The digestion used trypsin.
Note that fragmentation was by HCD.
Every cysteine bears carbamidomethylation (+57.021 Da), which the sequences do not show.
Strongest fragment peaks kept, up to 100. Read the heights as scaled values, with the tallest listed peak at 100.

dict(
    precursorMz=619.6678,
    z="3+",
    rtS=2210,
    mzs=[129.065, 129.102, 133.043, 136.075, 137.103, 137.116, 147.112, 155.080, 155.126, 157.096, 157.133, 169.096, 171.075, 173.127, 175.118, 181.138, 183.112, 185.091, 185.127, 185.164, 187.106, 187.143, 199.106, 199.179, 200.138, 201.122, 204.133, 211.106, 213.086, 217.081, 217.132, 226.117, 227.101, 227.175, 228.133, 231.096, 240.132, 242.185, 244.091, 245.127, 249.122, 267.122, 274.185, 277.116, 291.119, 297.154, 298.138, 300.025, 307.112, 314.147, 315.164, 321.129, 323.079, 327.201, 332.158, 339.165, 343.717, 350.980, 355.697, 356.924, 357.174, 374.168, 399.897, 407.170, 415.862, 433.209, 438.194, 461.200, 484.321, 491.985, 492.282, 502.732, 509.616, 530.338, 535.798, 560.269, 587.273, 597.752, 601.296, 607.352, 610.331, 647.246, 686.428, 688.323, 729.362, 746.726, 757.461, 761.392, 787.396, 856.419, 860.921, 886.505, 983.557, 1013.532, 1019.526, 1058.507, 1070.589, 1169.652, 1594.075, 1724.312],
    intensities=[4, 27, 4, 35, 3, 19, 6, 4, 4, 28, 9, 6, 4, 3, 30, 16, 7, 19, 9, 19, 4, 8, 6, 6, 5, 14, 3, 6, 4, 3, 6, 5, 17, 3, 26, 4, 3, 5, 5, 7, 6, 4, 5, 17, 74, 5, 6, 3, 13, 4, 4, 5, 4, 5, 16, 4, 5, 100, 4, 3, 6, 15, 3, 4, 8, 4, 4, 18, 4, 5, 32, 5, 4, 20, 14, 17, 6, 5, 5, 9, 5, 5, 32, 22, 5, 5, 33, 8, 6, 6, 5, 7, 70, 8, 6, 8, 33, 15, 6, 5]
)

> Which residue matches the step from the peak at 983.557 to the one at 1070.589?
It works out to 87.032, which fits serine (S) (residue mass 87.032).

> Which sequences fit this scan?
SPFEVQVSPEAGVQKVR
Reliability: 98%
Close rivals: none close

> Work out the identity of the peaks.
175.12 y1, 274.19 y2, 530.34 y4, 686.43 y6, 343.72 y6(2+), 757.46 y7, 886.51 y8, 983.56 y9, 492.28 y9(2+), 1070.59 y10, 535.80 y10(2+), 1169.65 y11, 185.09 b2, 332.16 b3, 461.20 b4, 560.27 b5, 688.32 b6, 787.40 b7, 314.15 b3-H2O, 856.42 b8-H2O, 157.10 a2, 228.13 AGV internal, 297.15 QVS-H2O internal, 298.14 PEA internal, 315.16 QVS internal, 327.20 VQV internal, 339.17 EVQ-H2O internal, 357.17 EVQ internal, 374.17 PFE internal, 601.30 PFEVQ internal

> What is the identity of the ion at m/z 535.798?
m/z 535.798 is y10(2+): the last 10 residues (SPEAGVQKVR), charge 2+.